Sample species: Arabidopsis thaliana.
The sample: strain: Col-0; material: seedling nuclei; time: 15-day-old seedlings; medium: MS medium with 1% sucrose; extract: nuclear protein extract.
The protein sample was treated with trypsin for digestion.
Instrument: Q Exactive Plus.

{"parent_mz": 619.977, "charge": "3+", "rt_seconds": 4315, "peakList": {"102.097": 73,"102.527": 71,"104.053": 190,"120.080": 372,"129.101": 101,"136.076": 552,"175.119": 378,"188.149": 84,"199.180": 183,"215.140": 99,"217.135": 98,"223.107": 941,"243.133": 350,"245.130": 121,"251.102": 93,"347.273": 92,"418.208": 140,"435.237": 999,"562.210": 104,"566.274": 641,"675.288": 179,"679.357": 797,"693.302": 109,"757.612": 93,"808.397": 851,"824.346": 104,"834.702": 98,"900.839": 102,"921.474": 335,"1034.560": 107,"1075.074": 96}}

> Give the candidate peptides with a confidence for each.
#1 SYEEALMILELMPYR (secure)

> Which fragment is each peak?
104.053 imm. M | 136.076 imm. Y | 175.119 y1 | 215.140 int LE-CO | 217.135 int LM-CO | 223.107 a2 | 243.133 int LE | 245.130 int LM | 251.102 b2 | 418.208 y3-NH3 | 435.237 y3 | 562.210 b5-H2O | 566.274 y4 | 675.288 b6-H2O | 679.357 y5 | 693.302 b6 | 808.397 y6 | 824.346 b7 | 921.474 y7 | 1034.560 y8

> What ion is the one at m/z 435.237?
The ion at m/z 435.237 is y3, corresponding to the last 3 residues (PYR), charge 1+.

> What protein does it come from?
Large ribosomal subunit protein uL22c (rpl22, P56795), residues 38 to 52.

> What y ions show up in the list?
y1, y3, y4, y5, y6, y7 and y8.

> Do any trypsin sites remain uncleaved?
No.